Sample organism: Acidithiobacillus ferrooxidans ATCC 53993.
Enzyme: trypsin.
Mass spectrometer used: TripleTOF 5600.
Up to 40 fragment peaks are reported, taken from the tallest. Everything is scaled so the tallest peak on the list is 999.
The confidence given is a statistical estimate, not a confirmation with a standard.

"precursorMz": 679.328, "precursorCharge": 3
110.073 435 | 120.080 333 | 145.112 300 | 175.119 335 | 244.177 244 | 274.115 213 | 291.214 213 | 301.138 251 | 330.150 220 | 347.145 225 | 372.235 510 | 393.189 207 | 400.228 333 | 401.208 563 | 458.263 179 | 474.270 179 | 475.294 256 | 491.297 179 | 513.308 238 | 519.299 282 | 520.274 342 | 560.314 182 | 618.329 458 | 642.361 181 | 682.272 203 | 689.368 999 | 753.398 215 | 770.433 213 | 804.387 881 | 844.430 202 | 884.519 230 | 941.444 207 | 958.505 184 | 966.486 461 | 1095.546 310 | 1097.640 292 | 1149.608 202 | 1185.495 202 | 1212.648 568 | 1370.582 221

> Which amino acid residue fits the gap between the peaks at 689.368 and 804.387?
That is a gap of 115.019, so it matches aspartate (D) (residue mass 115.027).

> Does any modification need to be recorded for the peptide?
Yes. Reportable: an iTRAQ 4-plex tag on the N-terminus.

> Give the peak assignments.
[(175.119, "y1"), (618.329, "y6"), (689.368, "y7"), (804.387, "y8"), (941.444, "y9"), (1185.495, "y11"), (1370.582, "y14"), (244.177, "b1"), (372.235, "b2"), (519.299, "b3"), (966.486, "b8"), (110.073, "immonium H"), (120.080, "immonium F")]

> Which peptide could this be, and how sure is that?
(+144.10)-VQFFGGADEHDASIAGDR (0.99)